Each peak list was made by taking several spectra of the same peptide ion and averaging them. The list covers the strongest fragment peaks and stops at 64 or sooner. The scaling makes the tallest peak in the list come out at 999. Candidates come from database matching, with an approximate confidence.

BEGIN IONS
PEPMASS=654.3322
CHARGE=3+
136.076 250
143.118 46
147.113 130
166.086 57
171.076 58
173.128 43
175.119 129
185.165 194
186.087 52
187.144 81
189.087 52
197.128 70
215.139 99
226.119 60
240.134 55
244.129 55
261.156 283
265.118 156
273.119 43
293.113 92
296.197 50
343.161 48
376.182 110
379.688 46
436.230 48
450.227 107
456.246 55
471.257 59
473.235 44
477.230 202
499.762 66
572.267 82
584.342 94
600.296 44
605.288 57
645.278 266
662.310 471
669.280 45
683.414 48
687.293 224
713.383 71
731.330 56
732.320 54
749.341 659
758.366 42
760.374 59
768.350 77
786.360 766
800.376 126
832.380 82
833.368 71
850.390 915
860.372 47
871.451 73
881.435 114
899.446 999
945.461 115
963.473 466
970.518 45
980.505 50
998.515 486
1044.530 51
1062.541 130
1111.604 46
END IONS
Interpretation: ADEKGADVLVLTSGQTDNK
How sure: 0.99
Competing matches: nothing close
Molecular formula: C81H137N23O33; Explained intensity: 80%; Stretches of unproven order: A1-A6
Ion assignments: 147.113 -> y1; 171.076 -> int(TS-H2O); 186.087 -> int(GQ); 187.144 -> int(LT-CO); 189.087 -> int(TS); 197.128 -> int(LT-H2O); 215.139 -> int(LT); 244.129 -> y2-NH3; 261.156 -> y2; 273.119 -> int(SGQ); 343.161 -> int(GADV); 376.182 -> y3; 450.227 -> b9++; 473.235 -> y9-H2O++; 477.230 -> y4; 499.762 -> b10++; 572.267 -> b6; 605.288 -> y5; 645.278 -> y6-NH3; 662.310 -> y6; 669.280 -> b7-H2O; 687.293 -> b7; 731.330 -> y7-H2O; 732.320 -> y7-NH3; 749.341 -> y7; 758.366 -> a8; 768.350 -> b8-H2O; 786.360 -> b8; 832.380 -> y8-H2O; 833.368 -> y8-NH3; 850.390 -> y8; 871.451 -> a9; 881.435 -> b9-H2O; 899.446 -> b9; 963.473 -> y9; 970.518 -> a10; 980.505 -> b10-H2O; 998.515 -> b10; 1044.530 -> y10-H2O; 1062.541 -> y10; 1111.604 -> b11

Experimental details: Organism: Escherichia coli. Fragmentation method: HCD.